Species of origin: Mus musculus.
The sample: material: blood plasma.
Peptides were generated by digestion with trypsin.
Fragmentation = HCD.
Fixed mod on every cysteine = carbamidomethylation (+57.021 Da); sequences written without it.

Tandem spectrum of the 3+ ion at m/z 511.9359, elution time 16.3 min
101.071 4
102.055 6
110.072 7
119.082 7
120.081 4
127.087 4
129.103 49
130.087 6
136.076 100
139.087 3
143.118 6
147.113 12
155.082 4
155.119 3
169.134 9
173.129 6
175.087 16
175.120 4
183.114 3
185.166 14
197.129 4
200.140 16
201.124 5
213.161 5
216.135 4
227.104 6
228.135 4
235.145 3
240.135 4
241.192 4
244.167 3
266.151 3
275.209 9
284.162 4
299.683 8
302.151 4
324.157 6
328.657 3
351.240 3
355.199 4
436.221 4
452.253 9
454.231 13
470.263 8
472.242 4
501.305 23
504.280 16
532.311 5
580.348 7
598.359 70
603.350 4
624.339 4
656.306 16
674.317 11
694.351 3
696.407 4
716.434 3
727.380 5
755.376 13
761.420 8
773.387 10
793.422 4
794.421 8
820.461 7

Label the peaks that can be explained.
147.113: y1+ +K, 275.209: y2+ +K, 501.305: y4+ +PE, 598.359: y5+ +P, 299.683: y5++, 761.420: y6+ +Y, 472.242: b4+, 674.317: b5+ +W[+15.9949], 773.387: b6+ +V, 694.351: b11++, 129.103: y1-H2O+, 130.087: y1-NH3+, 580.348: y5-H2O+, 454.231: b4-H2O+, 656.306: b5-H2O+, 328.657: b5-H2O++, 755.376: b6-H2O+, 102.055: a1+, 227.104: PE internal, 302.151: VW[+15.9949] internal, 324.157: PPE internal, 355.199: PEK internal, 452.253: PPEK internal, 136.076: immonium Y

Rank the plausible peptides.
EDKVW[+15.9949]VYPPEKK, 0.90

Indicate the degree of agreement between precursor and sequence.
Using the theoretical m/z of 511.9364, one obtains an error of -1.1 ppm.